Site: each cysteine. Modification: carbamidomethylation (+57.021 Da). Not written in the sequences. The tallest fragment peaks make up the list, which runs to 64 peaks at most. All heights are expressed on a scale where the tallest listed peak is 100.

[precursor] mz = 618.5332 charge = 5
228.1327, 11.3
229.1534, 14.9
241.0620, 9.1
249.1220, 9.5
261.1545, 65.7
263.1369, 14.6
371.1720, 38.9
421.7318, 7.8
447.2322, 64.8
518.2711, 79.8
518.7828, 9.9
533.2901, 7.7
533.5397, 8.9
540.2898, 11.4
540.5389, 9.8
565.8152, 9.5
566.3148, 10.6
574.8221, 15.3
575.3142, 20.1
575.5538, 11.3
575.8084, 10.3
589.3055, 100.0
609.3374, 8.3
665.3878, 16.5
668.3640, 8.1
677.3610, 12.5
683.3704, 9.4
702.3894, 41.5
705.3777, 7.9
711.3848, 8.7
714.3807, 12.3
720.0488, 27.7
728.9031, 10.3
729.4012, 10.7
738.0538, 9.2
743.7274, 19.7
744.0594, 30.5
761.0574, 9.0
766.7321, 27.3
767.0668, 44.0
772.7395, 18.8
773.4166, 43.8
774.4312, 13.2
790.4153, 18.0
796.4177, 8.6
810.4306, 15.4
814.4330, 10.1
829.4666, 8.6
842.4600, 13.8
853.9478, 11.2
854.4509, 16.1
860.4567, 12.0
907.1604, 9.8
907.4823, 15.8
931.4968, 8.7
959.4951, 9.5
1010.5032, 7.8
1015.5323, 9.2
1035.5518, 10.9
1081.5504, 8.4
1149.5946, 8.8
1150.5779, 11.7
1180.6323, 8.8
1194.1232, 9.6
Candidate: CPLPRPWKLSFSYGRALQASALAAWGGK
Reliability: 0.99
Mods: only the fixed ones; Calculated monoisotopic mass: 3087.6229 Da; Precursor mass error: +2.2 ppm; Share of listed intensity explained: 65%; Precursor neutral mass: 3087.630 Da; Order taken from the database: C1-L3, P4-K8, S10-F11, G14-L17, G26-K28
Assignments:
y3 261.1545
b3 371.1720
y9-H2O++ 421.7318
y4 447.2322
y5 518.2711
b9-H2O++ 565.8152
b9-NH3++ 566.3148
b9++ 574.8221
y6 589.3055
b10-H2O++ 609.3374
int PRPWK 665.3878
b17+++ 677.3610
y7 702.3894
b18+++ 720.0488
y15++ 728.9031
y15++ 13C 729.4012
b19+++ 743.7274
b19+++ 13C 744.0594
b20+++ 772.7395
y8 773.4166
b21+++ 796.4177
y16++ 810.4306
y9-H2O 842.4600
y17++ 853.9478
y17++ 13C 854.4509
y9 860.4567
y10 931.4968
b17++ 1015.5323
b8 1035.5518
b20-H2O++ 1149.5946
b21++ 1194.1232

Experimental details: Experimental condition: material: liver. Digestion: trypsin. Precursors were fragmented using HCD.